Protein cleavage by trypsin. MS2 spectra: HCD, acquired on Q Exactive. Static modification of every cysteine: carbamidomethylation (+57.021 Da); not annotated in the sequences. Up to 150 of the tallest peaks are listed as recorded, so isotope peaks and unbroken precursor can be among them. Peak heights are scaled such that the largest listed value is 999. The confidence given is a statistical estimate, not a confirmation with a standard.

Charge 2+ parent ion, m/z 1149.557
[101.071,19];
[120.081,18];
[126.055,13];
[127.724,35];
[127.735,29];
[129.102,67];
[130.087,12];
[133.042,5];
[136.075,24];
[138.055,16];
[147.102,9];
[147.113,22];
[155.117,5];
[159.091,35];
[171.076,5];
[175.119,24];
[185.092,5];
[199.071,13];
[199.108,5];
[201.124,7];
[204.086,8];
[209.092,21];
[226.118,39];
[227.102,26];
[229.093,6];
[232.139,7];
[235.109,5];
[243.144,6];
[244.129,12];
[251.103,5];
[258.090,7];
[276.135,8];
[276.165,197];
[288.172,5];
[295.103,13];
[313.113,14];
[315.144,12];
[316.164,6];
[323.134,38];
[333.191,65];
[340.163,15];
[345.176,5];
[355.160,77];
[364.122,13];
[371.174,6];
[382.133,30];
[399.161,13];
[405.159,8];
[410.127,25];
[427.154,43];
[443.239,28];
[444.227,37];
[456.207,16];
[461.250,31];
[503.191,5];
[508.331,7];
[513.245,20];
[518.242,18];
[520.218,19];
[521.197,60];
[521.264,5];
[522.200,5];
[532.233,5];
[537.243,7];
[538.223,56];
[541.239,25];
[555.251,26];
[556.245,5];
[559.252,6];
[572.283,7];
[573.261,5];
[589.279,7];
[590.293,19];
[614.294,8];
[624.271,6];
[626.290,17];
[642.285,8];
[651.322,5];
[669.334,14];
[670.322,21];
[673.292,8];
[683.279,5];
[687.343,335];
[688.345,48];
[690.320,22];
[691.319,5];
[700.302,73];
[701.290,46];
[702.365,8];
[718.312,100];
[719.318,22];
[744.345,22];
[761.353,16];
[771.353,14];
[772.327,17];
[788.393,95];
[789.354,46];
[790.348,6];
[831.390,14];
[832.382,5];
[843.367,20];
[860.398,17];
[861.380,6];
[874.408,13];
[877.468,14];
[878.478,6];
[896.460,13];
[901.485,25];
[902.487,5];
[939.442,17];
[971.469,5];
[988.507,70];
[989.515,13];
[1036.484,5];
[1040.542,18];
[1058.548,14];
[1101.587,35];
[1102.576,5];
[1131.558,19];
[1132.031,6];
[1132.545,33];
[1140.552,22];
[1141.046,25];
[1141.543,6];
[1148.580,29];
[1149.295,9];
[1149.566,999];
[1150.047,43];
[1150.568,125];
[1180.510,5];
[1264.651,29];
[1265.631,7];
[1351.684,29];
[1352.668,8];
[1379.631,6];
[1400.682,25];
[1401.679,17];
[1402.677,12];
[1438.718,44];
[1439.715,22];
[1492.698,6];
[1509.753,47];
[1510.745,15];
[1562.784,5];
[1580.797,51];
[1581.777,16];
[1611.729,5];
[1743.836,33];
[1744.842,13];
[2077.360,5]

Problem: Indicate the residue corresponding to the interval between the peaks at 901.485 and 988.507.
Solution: That is a gap of 87.022, so it matches serine (S) (residue mass 87.032).

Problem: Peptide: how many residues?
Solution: The peptide has 20 residues.

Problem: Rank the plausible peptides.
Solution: [-17.0265]-QSNNKYAASSYLSLTPEQWK, probability 99%

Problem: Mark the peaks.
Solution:
147.113 → y1
333.191 → y2
461.250 → y3
590.293 → y4
687.343 → y5
788.393 → y6
901.485 → y7
988.507 → y8
1101.587 → y9
1264.651 → y10
1351.684 → y11
1438.718 → y12
1509.753 → y13
1580.797 → y14
1743.836 → y15
199.071 → b2
313.113 → b3
427.154 → b4
555.251 → b5
718.312 → b6
789.354 → b7
860.398 → b8
129.102 → y1-H2O
130.087 → y1-NH3
316.164 → y2-NH3
443.239 → y3-H2O
444.227 → y3-NH3
572.283 → y4-H2O
573.261 → y4-NH3
669.334 → y5-H2O
670.322 → y5-NH3
971.469 → y8-NH3
1562.784 → y14-H2O
295.103 → b3-H2O
410.127 → b4-NH3
537.243 → b5-H2O
538.223 → b5-NH3
700.302 → b6-H2O
701.290 → b6-NH3
772.327 → b7-NH3
843.367 → b8-NH3
1379.631 → b13-H2O
690.320 → b13-H2O++
1492.698 → b14-H2O
171.076 → a2
399.161 → a4
761.353 → a7
1140.552 → p-H2O++
199.108 → internal TP
201.124 → internal LS
209.092 → internal PE-H2O
227.102 → internal PE
229.093 → internal NN
235.109 → internal YA
243.144 → internal NK
251.103 → internal SY
315.144 → internal QW
355.160 → internal PEQ
456.207 → internal TPEQ
541.239 → internal PEQW
101.071 → Q immonium
136.075 → Y immonium
159.091 → W immonium
688.345 → y5 isotope
719.318 → b6 isotope
902.487 → y7 isotope
989.515 → y8 isotope
1141.046 → p-H2O++ isotope
1141.543 → p-H2O++ 2nd isotope
1439.715 → y12 isotope
1510.745 → y13 isotope
1744.842 → y15 isotope

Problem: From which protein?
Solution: Immunoglobulin lambda-1 light chain (P0DOX8, Homo sapiens), residues 171 to 190; number of other genes with the same peptide: 6.

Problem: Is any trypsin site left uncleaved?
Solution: 1, after K5.

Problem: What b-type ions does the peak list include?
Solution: b2, b3, b4, b5, b6, b7 and b8.

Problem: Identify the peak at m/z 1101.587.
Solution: Peak m/z 1101.587 -> y9: the last 9 residues (LSLTPEQWK), charge 1+.